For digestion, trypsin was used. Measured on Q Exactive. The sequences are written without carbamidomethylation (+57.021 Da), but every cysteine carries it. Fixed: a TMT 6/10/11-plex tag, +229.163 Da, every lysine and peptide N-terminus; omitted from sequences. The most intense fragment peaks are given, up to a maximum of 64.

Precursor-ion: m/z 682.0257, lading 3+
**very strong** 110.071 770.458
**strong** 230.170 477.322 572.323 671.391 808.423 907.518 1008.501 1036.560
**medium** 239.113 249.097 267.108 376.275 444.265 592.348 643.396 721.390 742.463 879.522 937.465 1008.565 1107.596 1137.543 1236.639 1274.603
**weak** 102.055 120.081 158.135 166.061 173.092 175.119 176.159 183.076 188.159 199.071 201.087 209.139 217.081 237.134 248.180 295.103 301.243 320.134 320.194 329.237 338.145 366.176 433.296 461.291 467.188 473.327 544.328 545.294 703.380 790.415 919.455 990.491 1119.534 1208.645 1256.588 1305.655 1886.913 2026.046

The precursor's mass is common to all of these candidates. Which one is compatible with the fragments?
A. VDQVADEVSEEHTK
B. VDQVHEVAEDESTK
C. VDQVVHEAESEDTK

VDQVVHEAESEDTK (C). b and y ion matches: 6 for A, 12 for B and 18 for C.

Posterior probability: 0.99
Fragment assignments:
immonium H: 110.071
b5: 770.458
b4: 671.391
y2: 477.322
b7: 1036.560
b3: 572.323
b6: 907.518
tag ion: 230.170
y5: 808.423
y7: 1008.501
b2: 444.265
b8: 1107.596
int HE: 267.108
y3: 592.348
y6: 937.465
y1: 376.275
y8: 1137.543
a4: 643.396
y9: 1274.603
y4: 721.390
b9: 1236.639
a6: 879.522
a7: 1008.565
a5: 742.463
int HE-CO: 239.113
int HE-H2O: 249.097
y6-H2O: 919.455
int HEA-H2O: 320.134
b1: 329.237
int VH: 237.134
y8-H2O: 1119.534
immonium E: 102.055
int HEA: 338.145
int HEAE: 467.188
int VH-CO: 209.139
int VHE: 366.176
a1: 301.243
y7-H2O: 990.491
y9-H2O: 1256.588
a9: 1208.645
a3: 544.328
y4-H2O: 703.380
int ES: 217.081
b10-H2O: 1305.655
int EA-CO: 173.092
y5-H2O: 790.415
int EA-H2O: 183.076
int EA: 201.087
int ES-H2O: 199.071
b8-H2O^2+: 545.294